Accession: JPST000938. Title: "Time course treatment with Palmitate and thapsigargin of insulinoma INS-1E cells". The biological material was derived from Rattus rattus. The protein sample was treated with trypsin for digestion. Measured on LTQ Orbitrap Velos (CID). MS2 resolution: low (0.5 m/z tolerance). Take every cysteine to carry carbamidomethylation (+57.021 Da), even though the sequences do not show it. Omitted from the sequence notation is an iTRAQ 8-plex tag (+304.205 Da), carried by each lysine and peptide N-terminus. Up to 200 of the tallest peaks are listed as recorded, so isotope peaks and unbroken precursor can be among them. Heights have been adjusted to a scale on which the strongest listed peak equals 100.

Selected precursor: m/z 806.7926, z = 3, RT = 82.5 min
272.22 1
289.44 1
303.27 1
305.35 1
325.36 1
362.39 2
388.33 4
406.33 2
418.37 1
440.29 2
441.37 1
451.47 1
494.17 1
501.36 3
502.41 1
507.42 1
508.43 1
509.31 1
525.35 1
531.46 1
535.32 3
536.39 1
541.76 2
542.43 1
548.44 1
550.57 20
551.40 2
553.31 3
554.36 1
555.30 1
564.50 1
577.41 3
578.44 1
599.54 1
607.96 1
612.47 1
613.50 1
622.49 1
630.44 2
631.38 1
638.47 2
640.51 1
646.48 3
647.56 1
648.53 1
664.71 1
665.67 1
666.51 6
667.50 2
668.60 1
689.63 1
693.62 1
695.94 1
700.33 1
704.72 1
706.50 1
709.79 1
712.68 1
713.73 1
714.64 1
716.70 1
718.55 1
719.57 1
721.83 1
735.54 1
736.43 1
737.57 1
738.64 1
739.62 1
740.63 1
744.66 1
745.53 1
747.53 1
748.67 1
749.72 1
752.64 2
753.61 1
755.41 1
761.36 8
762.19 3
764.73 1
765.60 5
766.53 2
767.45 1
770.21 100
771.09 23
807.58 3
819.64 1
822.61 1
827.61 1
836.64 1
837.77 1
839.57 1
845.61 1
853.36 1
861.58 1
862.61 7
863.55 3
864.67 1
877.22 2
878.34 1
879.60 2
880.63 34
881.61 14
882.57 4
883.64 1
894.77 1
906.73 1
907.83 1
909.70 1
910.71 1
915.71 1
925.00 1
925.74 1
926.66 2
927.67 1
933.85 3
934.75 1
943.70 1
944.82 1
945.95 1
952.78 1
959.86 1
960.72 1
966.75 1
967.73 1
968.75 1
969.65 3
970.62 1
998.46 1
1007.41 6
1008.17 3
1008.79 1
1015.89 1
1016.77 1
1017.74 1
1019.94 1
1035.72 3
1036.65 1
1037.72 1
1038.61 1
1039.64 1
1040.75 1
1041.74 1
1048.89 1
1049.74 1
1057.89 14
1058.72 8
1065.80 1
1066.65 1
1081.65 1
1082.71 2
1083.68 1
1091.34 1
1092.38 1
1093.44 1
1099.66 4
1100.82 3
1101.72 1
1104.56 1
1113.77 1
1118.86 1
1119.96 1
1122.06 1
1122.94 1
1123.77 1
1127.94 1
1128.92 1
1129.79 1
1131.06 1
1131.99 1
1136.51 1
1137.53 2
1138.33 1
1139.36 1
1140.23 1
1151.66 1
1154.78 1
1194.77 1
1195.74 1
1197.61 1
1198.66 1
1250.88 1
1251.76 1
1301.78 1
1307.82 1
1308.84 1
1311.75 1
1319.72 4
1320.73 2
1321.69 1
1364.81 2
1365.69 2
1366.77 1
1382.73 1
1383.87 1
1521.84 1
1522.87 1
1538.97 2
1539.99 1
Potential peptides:
#1 TFLVDPNLDLSIRELVNR | 99%
Formula: C101[13C]7H180N29[15N]O32
Calculated mass: 2417.3585 Da
Error: -1.1 ppm
Cleavages seen: 9 of 17
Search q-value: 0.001
Order taken from the database: P6-D9, L10-R13, V16-R18
Peak identities: y3 at 388.33 | b1 at 406.33 | y4 at 501.36 | y4 M+1 at 502.41 | b2-18 at 535.32 | b2-18 M+1 at 536.39 | y9(2+) at 550.57 | b2 at 553.31 | b2 M+1 at 554.36 | y5 at 630.44 | y5 M+1 at 631.38 | b3 at 666.51 | b3 M+1 at 667.50 | b4 at 765.60 | b4 M+1 at 766.53 | y13(2+) at 770.21 | b5-18 at 862.61 | b5-18 M+1 at 863.55 | y15(2+) at 877.22 | b5 at 880.63 | y16(2+) at 933.85 | y8-17 at 969.65 | y8-17 M+1 at 970.62 | y9 at 1099.66 | b9 at 1319.72 | b9 M+1 at 1320.73